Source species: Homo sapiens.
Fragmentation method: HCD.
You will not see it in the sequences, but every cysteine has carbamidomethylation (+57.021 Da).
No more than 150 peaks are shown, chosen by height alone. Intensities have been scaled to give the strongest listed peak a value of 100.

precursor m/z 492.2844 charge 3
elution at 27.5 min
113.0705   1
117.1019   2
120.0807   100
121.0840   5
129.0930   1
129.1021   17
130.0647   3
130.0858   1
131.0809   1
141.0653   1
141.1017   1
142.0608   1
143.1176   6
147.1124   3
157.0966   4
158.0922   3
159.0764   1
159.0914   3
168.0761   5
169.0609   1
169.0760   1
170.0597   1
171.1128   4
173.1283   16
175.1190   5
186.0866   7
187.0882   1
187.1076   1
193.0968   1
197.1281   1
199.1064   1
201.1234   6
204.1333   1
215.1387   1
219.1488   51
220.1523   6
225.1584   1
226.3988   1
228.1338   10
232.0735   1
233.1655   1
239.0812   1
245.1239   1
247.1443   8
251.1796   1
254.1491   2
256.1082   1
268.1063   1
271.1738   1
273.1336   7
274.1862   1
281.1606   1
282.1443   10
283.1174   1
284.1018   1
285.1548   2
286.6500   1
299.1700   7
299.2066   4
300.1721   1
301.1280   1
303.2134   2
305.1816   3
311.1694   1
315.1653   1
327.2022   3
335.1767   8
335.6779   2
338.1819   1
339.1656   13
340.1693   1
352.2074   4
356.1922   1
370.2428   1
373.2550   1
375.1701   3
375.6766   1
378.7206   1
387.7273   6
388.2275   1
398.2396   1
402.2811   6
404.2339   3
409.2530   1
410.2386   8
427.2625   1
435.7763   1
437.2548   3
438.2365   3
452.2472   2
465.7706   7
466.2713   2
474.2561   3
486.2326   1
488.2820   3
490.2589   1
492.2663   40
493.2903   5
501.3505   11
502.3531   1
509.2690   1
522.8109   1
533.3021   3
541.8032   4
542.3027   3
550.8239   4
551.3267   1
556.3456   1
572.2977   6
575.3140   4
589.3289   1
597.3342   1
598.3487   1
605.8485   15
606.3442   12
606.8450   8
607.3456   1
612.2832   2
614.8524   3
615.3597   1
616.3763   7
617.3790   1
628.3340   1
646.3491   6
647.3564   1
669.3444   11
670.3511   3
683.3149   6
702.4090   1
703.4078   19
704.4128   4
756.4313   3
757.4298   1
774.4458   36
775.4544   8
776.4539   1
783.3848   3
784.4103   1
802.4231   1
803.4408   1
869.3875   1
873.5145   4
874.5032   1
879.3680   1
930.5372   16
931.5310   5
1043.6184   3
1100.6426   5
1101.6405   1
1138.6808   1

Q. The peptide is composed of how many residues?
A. 14 residues.

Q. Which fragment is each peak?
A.
mz,ion
147.1124,y1
303.2134,y2
402.2811,y3
501.3505,y4
251.1796,y4(2+)
616.3763,y5
703.4078,y6
352.2074,y6(2+)
774.4458,y7
387.7273,y7(2+)
873.5145,y8
930.5372,y9
465.7706,y9(2+)
1043.6184,y10
1100.6426,y11
550.8239,y11(2+)
614.8524,y12(2+)
410.2386,y12(3+)
247.1443,b2
129.1021,y1-H2O
130.0858,y1-NH3
756.4313,y7-H2O
378.7206,y7-H2O(2+)
605.8485,y12-H2O(2+)
219.1488,a2
131.0809,AS-CO internal
141.0653,AS-H2O internal
143.1176,GL-CO internal
157.0966,GV internal
158.0922,QG-CO internal
159.0764,AS internal
171.1128,GL internal
186.0866,QG internal
228.1338,VQ internal
285.1548,VQG internal
299.1700,QGL internal
315.1653,GVAS internal
327.2022,GLGV internal
356.1922,QGLG internal
398.2396,VQGL internal
120.0807,immonium F
121.0840,immonium F M+1
187.0882,QG internal M+1
220.1523,a2 M+1
300.1721,QGL internal M+1
388.2275,y7(2+) M+1
466.2713,y9(2+) M+1
502.3531,y4 M+1
551.3267,y11(2+) M+1
615.3597,y12(2+) M+1
617.3790,y5 M+1
704.4128,y6 M+1
757.4298,y7-H2O M+1
775.4544,y7 M+1
776.4539,y7 M+2
1101.6405,y11 M+1

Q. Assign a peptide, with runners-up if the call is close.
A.
  FVQGLGVASDVVRK - 99%